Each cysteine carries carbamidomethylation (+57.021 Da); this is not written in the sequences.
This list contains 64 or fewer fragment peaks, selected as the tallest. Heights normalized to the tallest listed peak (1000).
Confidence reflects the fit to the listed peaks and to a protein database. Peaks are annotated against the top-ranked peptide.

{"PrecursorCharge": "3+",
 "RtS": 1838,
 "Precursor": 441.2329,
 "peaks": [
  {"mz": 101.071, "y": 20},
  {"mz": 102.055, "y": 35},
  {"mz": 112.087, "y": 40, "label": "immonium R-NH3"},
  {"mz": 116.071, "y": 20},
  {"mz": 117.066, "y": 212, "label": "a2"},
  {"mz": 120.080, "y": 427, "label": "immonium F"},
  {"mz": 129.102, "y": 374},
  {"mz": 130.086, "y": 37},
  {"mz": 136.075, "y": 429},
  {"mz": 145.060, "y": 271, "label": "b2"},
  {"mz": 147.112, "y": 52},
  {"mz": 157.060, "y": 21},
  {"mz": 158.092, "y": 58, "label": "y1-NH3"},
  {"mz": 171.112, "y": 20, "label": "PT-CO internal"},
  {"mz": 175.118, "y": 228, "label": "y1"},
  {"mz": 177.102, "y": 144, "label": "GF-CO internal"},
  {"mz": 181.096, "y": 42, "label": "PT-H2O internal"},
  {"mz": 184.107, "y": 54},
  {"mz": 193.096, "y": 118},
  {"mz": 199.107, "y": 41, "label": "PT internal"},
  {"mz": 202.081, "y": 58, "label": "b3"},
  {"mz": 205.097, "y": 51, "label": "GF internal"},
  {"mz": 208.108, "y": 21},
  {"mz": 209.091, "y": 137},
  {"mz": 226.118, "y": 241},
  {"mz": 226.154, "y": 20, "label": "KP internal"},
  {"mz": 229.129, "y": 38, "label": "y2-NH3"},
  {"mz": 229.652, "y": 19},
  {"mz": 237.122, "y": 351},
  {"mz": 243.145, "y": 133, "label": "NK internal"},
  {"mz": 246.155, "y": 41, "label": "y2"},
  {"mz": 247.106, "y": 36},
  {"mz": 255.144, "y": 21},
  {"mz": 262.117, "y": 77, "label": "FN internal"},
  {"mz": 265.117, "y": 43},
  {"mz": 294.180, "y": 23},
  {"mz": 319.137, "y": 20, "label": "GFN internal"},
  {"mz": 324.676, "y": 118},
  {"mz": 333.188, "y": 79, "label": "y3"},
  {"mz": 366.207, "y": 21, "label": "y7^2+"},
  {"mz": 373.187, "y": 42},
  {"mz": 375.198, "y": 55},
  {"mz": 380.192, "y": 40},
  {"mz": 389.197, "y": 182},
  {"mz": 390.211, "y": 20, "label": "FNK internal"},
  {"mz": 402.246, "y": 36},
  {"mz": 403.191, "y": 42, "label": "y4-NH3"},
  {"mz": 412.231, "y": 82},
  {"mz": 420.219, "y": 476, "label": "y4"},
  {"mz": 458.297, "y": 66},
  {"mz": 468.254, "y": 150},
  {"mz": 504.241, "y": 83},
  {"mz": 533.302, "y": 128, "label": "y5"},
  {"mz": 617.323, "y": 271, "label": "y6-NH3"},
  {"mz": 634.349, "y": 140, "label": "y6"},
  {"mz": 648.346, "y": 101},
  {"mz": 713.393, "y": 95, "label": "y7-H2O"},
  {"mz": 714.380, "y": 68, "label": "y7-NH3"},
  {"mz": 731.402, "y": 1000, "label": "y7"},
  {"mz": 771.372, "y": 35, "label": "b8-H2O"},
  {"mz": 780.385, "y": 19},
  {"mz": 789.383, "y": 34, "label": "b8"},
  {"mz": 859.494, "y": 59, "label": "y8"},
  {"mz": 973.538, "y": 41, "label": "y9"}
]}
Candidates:
1. SGGFNKPTISSAR	99%
Modified residues: none | Elemental formula: C56H92N18O19 | Mass error: -1.3 ppm | Bond coverage: 11 of 12 | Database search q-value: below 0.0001 | Precursor neutral mass: 1320.677 Da

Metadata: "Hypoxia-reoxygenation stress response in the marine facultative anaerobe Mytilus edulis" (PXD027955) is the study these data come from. Species: Mytilus edulis. For digestion, trypsin was used. The measurements were made on Q Exactive.